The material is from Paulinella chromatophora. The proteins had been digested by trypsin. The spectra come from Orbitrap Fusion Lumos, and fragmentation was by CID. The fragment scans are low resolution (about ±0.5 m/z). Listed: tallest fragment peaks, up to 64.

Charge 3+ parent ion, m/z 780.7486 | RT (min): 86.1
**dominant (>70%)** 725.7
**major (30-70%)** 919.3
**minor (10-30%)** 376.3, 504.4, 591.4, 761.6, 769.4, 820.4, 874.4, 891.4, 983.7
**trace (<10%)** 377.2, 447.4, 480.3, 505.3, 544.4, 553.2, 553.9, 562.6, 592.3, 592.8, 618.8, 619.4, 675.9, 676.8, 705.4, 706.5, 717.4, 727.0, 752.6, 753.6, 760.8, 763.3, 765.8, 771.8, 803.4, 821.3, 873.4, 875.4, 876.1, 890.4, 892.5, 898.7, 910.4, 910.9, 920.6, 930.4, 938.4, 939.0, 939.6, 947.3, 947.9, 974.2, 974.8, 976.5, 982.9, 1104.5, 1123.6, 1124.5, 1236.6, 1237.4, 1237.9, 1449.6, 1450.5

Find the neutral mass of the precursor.
Neutral mass: 2339.224 Da; formula: (m/z − 1.00728) × 3.

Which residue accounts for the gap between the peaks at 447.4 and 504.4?
The interval measures 57.0 and matches glycine (G), residue mass 57.0.

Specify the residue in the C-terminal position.
K = lysine.

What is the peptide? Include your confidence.
  [TMT6plex]-M[Oxidation]IQQETFLNVADNSGAK[TMT6plex] - confident

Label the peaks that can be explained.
{"376.3": "y1", "447.4": "y2", "504.4": "y3", "505.3": "y3 isotope", "591.4": "y4", "592.3": "y4 isotope", "618.8": "b8^2+", "675.9": "b9^2+", "705.4": "y5", "725.7": "b10^2+", "760.8": "b11^2+", "803.4": "y6-NH3", "820.4": "y6", "821.3": "y6 isotope", "873.4": "y7-H2O", "874.4": "y7-NH3", "891.4": "y7", "892.5": "y7 isotope", "919.3": "b14^2+", "938.4": "b15-H2O^2+", "976.5": "b6", "1104.5": "y9", "1123.6": "b7", "1236.6": "b8"}

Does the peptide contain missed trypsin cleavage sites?
No missed cleavages.

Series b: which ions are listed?
b6, b7, b8, b9, b10, b11 and b14.

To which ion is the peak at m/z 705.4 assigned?
The peak at m/z 705.4 is the ion y5, which here means the last 5 residues (NSGAK), charge 1+.

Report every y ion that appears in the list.
y1, y2, y3, y4, y5, y6, y7 and y9.